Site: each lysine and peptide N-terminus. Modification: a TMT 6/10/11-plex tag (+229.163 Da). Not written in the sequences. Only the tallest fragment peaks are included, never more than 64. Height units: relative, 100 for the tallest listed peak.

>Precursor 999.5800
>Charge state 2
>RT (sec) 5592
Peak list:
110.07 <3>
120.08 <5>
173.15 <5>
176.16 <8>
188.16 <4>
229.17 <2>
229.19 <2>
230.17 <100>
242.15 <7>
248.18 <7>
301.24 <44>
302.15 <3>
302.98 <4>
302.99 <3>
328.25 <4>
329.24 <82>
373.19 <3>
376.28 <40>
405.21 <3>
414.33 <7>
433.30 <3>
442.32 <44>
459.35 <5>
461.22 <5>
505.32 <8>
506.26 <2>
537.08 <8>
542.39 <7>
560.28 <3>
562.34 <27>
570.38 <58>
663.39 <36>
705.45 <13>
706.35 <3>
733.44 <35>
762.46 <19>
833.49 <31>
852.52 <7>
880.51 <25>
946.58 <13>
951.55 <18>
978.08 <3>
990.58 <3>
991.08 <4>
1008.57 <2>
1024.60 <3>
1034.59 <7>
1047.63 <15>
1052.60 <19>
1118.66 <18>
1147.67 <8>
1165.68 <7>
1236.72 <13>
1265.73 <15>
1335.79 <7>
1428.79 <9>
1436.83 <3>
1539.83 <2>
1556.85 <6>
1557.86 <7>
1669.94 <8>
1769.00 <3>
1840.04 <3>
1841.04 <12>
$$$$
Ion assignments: 376.28 y1; 505.32 y2; 562.34 y3; 663.39 y4; 762.46 y5; 833.49 y6; 946.58 y7; 1047.63 y8; 1118.66 y9; 1265.73 y10; 1428.79 y11; 1556.85 y12; 1669.94 y13; 329.24 b1; 442.32 b2; 570.38 b3; 733.44 b4; 880.51 b5; 951.55 b6; 1052.60 b7; 1165.68 b8; 1236.72 b9; 1335.79 b10; 1436.83 b11; 1539.83 y12-NH3; 1034.59 b7-H2O; 1147.67 b8-H2O; 301.24 a1; 414.33 a2; 542.39 a3; 705.45 a4; 852.52 a5; 1024.60 a7; 990.58 precursor-H2O++; 991.08 precursor-NH3++; 242.15 internal-IQ; 405.21 internal-IQY; 120.08 Imm-F; 230.17 whole tag; 1557.86 y12 iso1
Call: VIQYFATIAVTGEK
Match probability: 99%
Modifications: only the fixed ones | Elemental formula: C88[13C]8H154N18[15N]2O25 | Calculated mass: 1997.1603 Da | Precursor error: -7.4 ppm | Matched intensity: 89% | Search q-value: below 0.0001 | Measured neutral mass: 1997.145 Da

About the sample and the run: Species: Equus caballus. Sample conditions: strain: Warmblood; material: gluteus medius muscle; mixed groups: myofibrillar myopathy and control horses in one TMT10 set; extract: RIPA buffer protein extract, tryptic peptides. The protease used was trypsin. Instrument = Q Exactive HF.